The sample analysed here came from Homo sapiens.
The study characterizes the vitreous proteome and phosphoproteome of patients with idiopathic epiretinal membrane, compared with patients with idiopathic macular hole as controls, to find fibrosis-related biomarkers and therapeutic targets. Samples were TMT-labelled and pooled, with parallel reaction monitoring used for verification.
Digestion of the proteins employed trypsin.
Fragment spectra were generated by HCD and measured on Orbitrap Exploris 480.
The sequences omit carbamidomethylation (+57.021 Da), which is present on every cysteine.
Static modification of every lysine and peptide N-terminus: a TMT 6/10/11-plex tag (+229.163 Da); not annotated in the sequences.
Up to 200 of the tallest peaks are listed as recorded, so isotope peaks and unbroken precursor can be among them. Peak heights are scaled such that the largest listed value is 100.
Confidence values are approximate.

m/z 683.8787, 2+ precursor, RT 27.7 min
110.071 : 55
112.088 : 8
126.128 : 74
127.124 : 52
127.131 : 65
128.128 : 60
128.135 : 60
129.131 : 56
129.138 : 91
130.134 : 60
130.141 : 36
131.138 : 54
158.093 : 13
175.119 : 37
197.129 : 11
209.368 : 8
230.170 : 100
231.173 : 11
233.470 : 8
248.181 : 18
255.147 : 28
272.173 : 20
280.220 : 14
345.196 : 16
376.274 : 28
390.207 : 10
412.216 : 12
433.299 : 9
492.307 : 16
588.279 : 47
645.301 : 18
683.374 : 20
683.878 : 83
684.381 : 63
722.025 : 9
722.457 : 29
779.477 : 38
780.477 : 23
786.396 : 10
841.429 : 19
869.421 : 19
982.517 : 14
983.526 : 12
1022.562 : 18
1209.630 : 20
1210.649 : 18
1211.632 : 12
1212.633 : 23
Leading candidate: DQDGE(-18.01)ILLPR
P(correct): 90%
Other contenders: -
Monoisotopic mass: 1365.7455 Da; Error: -2.0 ppm; Explained intensity: 80%; Backbone bonds with an ion: 7 of 9; Organism: Homo sapiens; Precursor neutral mass: 1365.743 Da; Residues the ladder does not order: Q2-D3, E5-I6
Fragment matches: imm(R-NH3) 112.09 | reporter ion 126.13 | reporter ion 127.12 | reporter ion 127.13 | reporter ion 128.13 | reporter ion 128.14 | reporter ion 129.13 | reporter ion 129.14 | reporter ion 130.13 | reporter ion 130.14 | reporter ion 131.14 | y1-NH3 158.09 | y1 175.12 | cleaved tag 230.17 | cleaved tag M+1 231.17 | y2-NH3 255.15 | y2 272.17 | b1 345.20 | b3 588.28 | b4 645.30 | parent 2+ 683.88 | parent 2+ M+1 684.38 | y6 722.46 | y7 779.48 | y7 M+1 780.48 | a6 841.43 | b6 869.42 | b7 982.52 | b7 M+1 983.53 | y9 1022.56